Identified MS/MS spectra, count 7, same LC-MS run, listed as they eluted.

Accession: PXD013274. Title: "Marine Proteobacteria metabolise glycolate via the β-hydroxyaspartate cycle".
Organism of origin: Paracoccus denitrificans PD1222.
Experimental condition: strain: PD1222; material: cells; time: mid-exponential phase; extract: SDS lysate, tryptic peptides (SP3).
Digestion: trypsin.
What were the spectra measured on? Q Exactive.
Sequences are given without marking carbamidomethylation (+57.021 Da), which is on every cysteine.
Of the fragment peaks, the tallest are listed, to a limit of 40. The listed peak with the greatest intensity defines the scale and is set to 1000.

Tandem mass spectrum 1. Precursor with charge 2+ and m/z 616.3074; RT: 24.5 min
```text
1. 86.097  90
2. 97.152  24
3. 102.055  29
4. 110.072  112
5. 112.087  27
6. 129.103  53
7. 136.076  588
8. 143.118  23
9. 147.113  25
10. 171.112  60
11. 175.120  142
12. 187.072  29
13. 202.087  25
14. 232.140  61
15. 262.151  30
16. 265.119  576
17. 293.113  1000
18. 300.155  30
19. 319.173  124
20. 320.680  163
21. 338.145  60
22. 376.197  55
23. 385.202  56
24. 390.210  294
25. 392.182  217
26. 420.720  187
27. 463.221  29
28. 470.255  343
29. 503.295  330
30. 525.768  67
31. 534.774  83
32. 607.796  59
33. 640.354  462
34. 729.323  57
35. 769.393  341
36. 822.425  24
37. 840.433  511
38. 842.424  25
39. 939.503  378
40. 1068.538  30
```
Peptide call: YEVAEHLASGR (very strong, 99%)
Peak assignments:
* 86.10 = imm. L/I
* 102.06 = imm. E
* 110.07 = imm. H
* 112.09 = imm. R-NH3
* 136.08 = imm. Y
* 143.12 = VA-CO internal
* 171.11 = VA internal
* 175.12 = y1
* 232.14 = y2
* 265.12 = a2
* 293.11 = b2
* 300.16 = EVA internal
* 319.17 = y3
* 320.68 = y6++
* 338.15 = AEH internal
* 376.20 = y7-H2O++
* 385.20 = y7++
* 390.21 = y4
* 392.18 = b3
* 420.72 = y8++
* 463.22 = b4
* 470.26 = y9++
* 503.30 = y5
* 525.77 = y10-H2O++
* 534.77 = y10++
* 607.80 = prec-NH3++
* 640.35 = y6
* 729.32 = b6
* 769.39 = y7
* 822.43 = y8-H2O
* 840.43 = y8
* 939.50 = y9
* 1068.54 = y10

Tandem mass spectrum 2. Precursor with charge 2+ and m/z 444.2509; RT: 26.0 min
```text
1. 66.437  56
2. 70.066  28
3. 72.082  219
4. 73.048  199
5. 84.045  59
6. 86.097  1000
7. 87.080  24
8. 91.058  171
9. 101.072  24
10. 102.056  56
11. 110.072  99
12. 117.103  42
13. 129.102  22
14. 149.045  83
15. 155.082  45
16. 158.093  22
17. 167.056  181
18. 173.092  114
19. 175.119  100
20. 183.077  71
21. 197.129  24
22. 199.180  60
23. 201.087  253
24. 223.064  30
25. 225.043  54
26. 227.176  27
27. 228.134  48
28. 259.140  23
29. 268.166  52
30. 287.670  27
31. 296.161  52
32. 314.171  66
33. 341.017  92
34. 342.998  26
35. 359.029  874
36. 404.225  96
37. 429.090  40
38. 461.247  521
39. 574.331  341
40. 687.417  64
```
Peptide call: EAILGGATR (very strong, 99%)
Peak assignments:
* 84.05 = imm. E-H2O
* 86.10 = imm. L/I
* 102.06 = a1
* 158.09 = y1-NH3
* 173.09 = a2
* 175.12 = y1
* 183.08 = b2-H2O
* 199.18 = IL-CO internal
* 201.09 = b2
* 227.18 = IL internal
* 228.13 = LGG internal
* 259.14 = y2-NH3
* 287.67 = y6++
* 296.16 = b3-H2O
* 314.17 = b3
* 404.23 = y4
* 461.25 = y5
* 574.33 = y6
* 687.42 = y7

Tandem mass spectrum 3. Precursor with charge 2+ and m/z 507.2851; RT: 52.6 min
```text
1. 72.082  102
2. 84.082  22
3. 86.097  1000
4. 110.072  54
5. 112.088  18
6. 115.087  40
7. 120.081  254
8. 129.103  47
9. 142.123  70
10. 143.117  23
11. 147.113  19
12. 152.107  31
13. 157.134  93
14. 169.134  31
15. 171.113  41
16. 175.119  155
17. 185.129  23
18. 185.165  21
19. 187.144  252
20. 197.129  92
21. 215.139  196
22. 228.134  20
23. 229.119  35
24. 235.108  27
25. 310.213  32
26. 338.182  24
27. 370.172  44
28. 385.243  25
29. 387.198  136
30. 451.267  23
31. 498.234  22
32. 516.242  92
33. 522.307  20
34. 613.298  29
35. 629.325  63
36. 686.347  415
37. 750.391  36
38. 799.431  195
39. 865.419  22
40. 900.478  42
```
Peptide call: LTIGIEPDR (very strong, 99%)
Peak assignments:
* 86.10 = imm. L/I
* 112.09 = imm. R-NH3
* 143.12 = IG-CO internal
* 171.11 = IG internal
* 175.12 = y1
* 187.14 = a2
* 197.13 = b2-H2O
* 215.14 = b2
* 310.21 = b3-H2O
* 370.17 = y3-NH3
* 385.24 = b4
* 387.20 = y3
* 498.23 = y4-H2O
* 516.24 = y4
* 629.33 = y5
* 686.35 = y6
* 799.43 = y7
* 900.48 = y8

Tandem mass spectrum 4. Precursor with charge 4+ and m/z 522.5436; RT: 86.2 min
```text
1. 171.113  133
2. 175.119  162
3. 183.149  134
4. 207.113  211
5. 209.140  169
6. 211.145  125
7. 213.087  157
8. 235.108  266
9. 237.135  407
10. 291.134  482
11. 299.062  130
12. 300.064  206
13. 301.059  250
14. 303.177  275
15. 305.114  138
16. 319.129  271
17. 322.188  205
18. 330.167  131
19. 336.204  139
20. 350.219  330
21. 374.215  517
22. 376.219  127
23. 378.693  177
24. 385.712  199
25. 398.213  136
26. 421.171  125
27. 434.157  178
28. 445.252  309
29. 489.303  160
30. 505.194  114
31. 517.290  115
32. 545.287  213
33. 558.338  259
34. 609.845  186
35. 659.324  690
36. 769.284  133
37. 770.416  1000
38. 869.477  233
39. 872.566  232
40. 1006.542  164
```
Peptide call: GRPSFNPLIVHVPDLAAAGR (very strong, 99%)
Peak assignments:
* 175.12 = y1
* 183.15 = PL-CO internal
* 207.11 = SF-CO internal
* 209.14 = VH-CO internal
* 211.15 = PL internal
* 213.09 = PD internal
* 235.11 = SF internal
* 237.14 = VH internal
* 303.18 = y3
* 330.17 = b6++
* 336.20 = VHV internal
* 350.22 = IVH internal
* 374.22 = y4
* 378.69 = b7++
* 385.71 = y8++
* 398.21 = b4
* 445.25 = y5
* 517.29 = a5
* 545.29 = b5
* 558.34 = y6
* 609.85 = b11++
* 659.32 = b6
* 770.42 = y8
* 1006.54 = y10

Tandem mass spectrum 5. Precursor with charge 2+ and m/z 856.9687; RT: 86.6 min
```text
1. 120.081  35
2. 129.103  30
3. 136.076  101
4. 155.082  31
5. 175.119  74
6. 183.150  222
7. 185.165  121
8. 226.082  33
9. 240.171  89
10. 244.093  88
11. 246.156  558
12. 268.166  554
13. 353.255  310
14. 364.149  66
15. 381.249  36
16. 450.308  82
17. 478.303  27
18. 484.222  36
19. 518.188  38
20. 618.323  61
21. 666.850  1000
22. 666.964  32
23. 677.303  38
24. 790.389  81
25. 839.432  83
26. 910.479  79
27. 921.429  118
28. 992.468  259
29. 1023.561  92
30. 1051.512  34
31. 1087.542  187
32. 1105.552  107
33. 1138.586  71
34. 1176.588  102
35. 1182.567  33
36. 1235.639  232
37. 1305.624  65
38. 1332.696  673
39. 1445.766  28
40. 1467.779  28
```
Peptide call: LGPLPPDLAHEIVDAR (very strong, 99%)
Peak assignments:
* 155.08 = GP internal
* 175.12 = y1
* 240.17 = a3
* 246.16 = y2
* 268.17 = b3
* 353.26 = a4
* 381.25 = b4
* 450.31 = a5
* 478.30 = b5
* 618.32 = y11++
* 666.85 = y12++
* 839.43 = y7
* 910.48 = y8
* 1023.56 = y9
* 1138.59 = y10
* 1235.64 = y11
* 1332.70 = y12
* 1445.77 = y13
* 1467.78 = b14

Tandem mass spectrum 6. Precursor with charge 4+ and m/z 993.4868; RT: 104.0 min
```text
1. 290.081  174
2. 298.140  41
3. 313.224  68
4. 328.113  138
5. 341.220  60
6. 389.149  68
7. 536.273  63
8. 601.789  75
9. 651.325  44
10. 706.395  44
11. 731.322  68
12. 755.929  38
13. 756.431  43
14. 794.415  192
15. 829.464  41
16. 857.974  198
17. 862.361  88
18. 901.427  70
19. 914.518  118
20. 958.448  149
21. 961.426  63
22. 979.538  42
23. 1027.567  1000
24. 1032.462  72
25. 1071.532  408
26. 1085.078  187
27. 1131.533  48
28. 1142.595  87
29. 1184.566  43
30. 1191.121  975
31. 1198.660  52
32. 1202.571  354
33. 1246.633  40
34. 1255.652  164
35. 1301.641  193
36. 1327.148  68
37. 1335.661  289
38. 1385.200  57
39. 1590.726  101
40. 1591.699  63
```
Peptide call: AVGISGKDDDLMVCEPDDPELGFVGRPVEMNVQIIR (strong, 90%)
Peak assignments:
* 290.08 = CE internal
* 313.22 = a4
* 328.11 = PDD internal
* 341.22 = b4
* 389.15 = VCE internal
* 536.27 = b11++
* 601.79 = b12++
* 651.33 = b13++
* 706.40 = y12++
* 755.93 = y13++
* 756.43 = y13++ isotope
* 794.42 = y21+++
* 829.46 = y14++
* 857.97 = y15++
* 914.52 = y16++
* 958.45 = b10
* 1027.57 = y18++
* 1071.53 = b11
* 1085.08 = y19++
* 1142.60 = y20++
* 1184.57 = b12-H2O
* 1191.12 = y21++
* 1198.66 = y10
* 1202.57 = b12
* 1246.63 = y22-H2O++
* 1255.65 = y22++
* 1301.64 = b13
* 1327.15 = y23-NH3++
* 1335.66 = y23++
* 1385.20 = y24++
* 1590.73 = b15

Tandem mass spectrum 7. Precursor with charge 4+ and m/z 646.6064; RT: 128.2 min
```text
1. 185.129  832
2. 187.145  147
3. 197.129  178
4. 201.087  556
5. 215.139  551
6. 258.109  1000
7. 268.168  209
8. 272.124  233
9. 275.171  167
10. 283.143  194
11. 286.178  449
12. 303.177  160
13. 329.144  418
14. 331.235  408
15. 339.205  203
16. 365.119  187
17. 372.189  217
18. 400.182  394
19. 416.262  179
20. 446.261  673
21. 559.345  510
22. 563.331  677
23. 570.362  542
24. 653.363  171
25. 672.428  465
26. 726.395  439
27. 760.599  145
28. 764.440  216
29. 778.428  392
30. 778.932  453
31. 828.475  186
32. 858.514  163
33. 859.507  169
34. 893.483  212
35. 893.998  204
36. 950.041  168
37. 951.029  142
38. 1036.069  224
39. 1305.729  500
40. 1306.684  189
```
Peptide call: GAEAAITALMVHLGLLEEGHPVVQK (strong, 90%)
Peak assignments:
* 258.11 = b3
* 268.17 = AIT-H2O internal
* 272.12 = AEA internal
* 275.17 = y2
* 286.18 = AIT internal
* 329.14 = b4
* 372.19 = a5
* 400.18 = b5
* 570.36 = y5
* 653.36 = y12++
* 764.44 = y7
* 778.43 = y14++
* 778.93 = y14++ isotope
* 893.48 = y8
* 950.04 = y17++
* 1036.07 = y19++
* 1305.73 = y12